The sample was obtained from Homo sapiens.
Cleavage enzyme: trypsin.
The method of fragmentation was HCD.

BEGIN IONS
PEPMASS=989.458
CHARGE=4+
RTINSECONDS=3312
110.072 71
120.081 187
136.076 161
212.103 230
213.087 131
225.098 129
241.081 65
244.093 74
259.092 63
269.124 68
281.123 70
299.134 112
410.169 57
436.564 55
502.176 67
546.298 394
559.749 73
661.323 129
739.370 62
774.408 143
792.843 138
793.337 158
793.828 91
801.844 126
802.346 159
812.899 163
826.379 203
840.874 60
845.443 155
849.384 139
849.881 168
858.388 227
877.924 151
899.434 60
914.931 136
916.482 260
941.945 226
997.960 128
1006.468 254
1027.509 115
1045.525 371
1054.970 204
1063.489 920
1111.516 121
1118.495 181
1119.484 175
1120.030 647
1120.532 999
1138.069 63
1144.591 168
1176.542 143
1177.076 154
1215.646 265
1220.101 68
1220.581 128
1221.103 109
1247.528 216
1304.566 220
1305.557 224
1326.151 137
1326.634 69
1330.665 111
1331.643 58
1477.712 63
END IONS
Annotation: imm H = 110.072 | imm F = 120.081 | imm Y = 136.076 | internal PN = 212.103 | internal PD = 213.087 | internal SH = 225.098 | internal EE-18 = 241.081 | internal NE = 244.093 | internal EE = 259.092 | internal GPN = 269.124 | internal PNS-18 = 281.123 | internal PNS = 299.134 | internal FFD = 410.169 | internal NEEE = 502.176 | y4 = 546.298 | b10^2 = 559.749 | y5 = 661.323 | y13^2 = 739.370 | y6 = 774.408 | b15-18^2 = 792.843 | b15-17^2 = 793.337 | b15^2 = 801.844 | b15^2 M+1 = 802.346 | y14^2 = 812.899 | b8 = 826.379 | y7 = 845.443 | b16-18^2 = 849.384 | b16-17^2 = 849.881 | b16^2 = 858.388 | b17^2 = 914.931 | y8 = 916.482 | y16^2 = 941.945 | y17-17^2 = 997.960 | y17^2 = 1006.468 | y9-18 = 1027.509 | y9 = 1045.525 | y18-17^2 = 1054.970 | y18^2 = 1063.489 | y19-17^2 = 1111.516 | b10 = 1118.495 | y19^2 = 1120.030 | y19^2 M+1 = 1120.532 | y10 = 1144.591 | y11 = 1215.646 | y21^2 = 1220.101 | b11 = 1247.528 | b12 = 1304.566 | y12 = 1330.665 | y13 = 1477.712
Call: KSHFGGPDYEEGPNSLINEEEFFDAVEAALDRQDK isolated at M+1
ID confidence: 90%
Close rivals: -
Mods: none
Calculated monoisotopic mass: 3952.8028 Da
Intensity explained: 85%
Backbone bonds with an ion: 21 of 34
Measured neutral mass: 3953.803 Da (M+1 peak)
Stretches of unproven order: K1-D8, Y9-E10, P13-N14, R32-K35